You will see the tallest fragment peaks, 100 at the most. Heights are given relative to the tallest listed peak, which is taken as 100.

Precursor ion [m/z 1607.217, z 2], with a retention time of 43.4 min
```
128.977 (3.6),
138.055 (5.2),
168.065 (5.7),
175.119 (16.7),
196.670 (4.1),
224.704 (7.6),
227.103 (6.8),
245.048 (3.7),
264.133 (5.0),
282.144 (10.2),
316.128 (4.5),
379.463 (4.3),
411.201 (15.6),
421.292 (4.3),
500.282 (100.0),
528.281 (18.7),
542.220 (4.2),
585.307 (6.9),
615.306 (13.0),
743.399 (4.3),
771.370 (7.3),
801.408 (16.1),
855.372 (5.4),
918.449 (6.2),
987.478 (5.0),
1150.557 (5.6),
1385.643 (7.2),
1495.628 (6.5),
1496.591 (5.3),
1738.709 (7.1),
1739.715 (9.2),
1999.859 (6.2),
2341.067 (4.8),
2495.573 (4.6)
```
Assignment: [-17.0265]-QGFEPPSFVGWFLGWDDDYWSVDPLDR
Posterior probability: 90%
PTMs: cyclisation to pyroglutamate on the N-terminus
Calculated mass: 3212.4192 Da
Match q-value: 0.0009
Protein: Gelsolin (GSN, P06396)
Position in protein: 749-775
Precursor neutral mass: 3212.419 Da
Order taken from the database: Q1-F3, E4-P5, P6-F8, V9-L13, G14-W15, S21-V22, P24-D26
Assignments: 175.119 = y1; 227.103 = int EP; 264.133 = int PPS-H2O; 282.144 = int PPS; 316.128 = b3; 500.282 = y4; 528.281 = int PPSFV; 542.220 = b5; 615.306 = y5; 801.408 = y7; 855.372 = b8-H2O; 987.478 = y8; 1150.557 = y9; 1495.628 = y12; 1738.709 = y14; 1739.715 = y14 isotope; 2341.067 = y19

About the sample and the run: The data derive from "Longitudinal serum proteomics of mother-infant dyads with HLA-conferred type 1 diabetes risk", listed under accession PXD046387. The origin of the sample is Homo sapiens. Proteins were proteolysed with trypsin. Instrument: Q Exactive HF (fragmentation by HCD).